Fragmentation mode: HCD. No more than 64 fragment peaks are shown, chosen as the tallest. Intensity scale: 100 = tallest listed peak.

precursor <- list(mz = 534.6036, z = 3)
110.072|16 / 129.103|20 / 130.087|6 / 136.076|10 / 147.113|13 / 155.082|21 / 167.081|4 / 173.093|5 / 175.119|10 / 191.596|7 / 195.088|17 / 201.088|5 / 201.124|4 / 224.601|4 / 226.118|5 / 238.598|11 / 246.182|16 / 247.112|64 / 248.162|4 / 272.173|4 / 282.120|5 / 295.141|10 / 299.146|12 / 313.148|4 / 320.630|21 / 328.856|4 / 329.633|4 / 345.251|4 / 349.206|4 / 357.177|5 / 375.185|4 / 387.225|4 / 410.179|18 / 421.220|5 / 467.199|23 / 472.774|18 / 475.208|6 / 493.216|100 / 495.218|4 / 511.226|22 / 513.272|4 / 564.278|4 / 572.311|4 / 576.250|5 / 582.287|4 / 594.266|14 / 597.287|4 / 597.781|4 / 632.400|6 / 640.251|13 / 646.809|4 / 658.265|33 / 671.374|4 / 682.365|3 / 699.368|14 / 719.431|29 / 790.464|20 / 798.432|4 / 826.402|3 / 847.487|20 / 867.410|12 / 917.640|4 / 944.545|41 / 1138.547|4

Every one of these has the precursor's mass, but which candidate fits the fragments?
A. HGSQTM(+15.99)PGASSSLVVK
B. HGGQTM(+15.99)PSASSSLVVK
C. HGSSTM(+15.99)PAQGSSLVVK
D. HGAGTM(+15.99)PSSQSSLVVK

Select A (HGSQTM(+15.99)PGASSSLVVK). The counts of b and y ions that match are 15 for A, 7 for B, 6 for C and 6 for D.

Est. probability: 0.99
Peak identities: b5-H2O (493.216), b5-H2O++ (247.112), y10 (944.545), b6 (658.265), y7 (719.431), b5 (511.226), int PG (155.082), b6-H2O++ (320.630), y1-H2O (129.103), y9 (847.487), y8 (790.464), b4 (410.179), y10++ (472.774), b2 (195.088), imm. H (110.072), y2 (246.182), b6-CH4SO (594.266), b6-H2O (640.251), y1 (147.113), y6 (632.400), y1-NH3 (130.087), int PGA (226.118), b3 (282.120), y3 (345.251), parent-CH4SO+++ (513.272), y8-NH3++ (387.225), int SL (201.124), b6++ (329.633), int SSSL (375.185)